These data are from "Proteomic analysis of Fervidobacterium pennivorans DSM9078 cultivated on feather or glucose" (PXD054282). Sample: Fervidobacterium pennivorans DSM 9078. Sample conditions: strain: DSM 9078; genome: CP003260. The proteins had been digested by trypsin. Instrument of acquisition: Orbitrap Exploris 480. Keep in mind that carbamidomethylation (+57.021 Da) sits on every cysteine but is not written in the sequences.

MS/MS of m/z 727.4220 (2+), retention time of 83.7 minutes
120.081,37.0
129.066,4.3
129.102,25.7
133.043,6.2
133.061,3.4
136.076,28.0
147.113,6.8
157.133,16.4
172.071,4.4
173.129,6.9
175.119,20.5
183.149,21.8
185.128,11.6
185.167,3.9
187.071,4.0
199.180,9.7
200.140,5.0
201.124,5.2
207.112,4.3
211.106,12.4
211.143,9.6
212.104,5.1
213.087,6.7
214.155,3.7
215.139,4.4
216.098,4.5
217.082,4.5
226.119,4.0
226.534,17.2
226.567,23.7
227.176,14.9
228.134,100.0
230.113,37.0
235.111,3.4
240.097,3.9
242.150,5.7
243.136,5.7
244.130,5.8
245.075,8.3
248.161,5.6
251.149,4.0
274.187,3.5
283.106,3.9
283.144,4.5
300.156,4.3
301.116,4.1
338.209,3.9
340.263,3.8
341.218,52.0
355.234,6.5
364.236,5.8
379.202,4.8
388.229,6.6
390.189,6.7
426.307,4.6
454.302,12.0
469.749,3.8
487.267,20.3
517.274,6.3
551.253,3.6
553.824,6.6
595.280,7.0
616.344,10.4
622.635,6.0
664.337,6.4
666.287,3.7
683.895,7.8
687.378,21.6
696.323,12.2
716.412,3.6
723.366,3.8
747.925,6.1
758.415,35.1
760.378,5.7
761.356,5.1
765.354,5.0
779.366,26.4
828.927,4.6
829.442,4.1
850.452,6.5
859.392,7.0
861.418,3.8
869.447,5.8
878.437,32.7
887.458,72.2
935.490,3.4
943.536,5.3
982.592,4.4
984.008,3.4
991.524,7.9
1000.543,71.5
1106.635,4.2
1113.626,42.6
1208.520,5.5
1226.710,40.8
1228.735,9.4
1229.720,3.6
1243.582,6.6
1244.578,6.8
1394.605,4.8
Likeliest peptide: VQLLIEAAVENVR [0.99]
PTMs: none | Molecular formula: C64H112N18O20 | Bonds covered: 11 of 12 | From protein: endopeptidase La (Ferpe_1974, H9UES9) | Location: 210-222 | Neutral mass: 1452.829 Da | Order taken from the database: V1-Q2
Peak labels: 175.119 [y1]; 199.180 [int. LL-CO]; 200.140 [a2]; 211.106 [b2-NH3]; 214.155 [int. QL-CO]; 215.139 [int. IE-CO]; 227.176 [int. LL]; 228.134 [b2]; 242.150 [int. QL]; 243.136 [int. IE]; 274.187 [y2]; 341.218 [b3]; 355.234 [int. QLL]; 388.229 [y3]; 426.307 [a4]; 454.302 [b4]; 517.274 [y4]; 616.344 [y5]; 687.378 [y6]; 758.415 [y7]; 869.447 [y8-H2O]; 887.458 [y8]; 1000.543 [y9]; 1113.626 [y10]; 1226.710 [y11]
Likely also present: LADELDKWDSFYTSEMTK/3 at m/z 727.00, with 147.113 [y1]; 185.128 [b2]; 248.161 [y2]; 300.156 [b3]; 379.202 [y3]; 595.280 [y5]; 696.323 [y6]; 859.392 [y7]; 1208.520 [y10]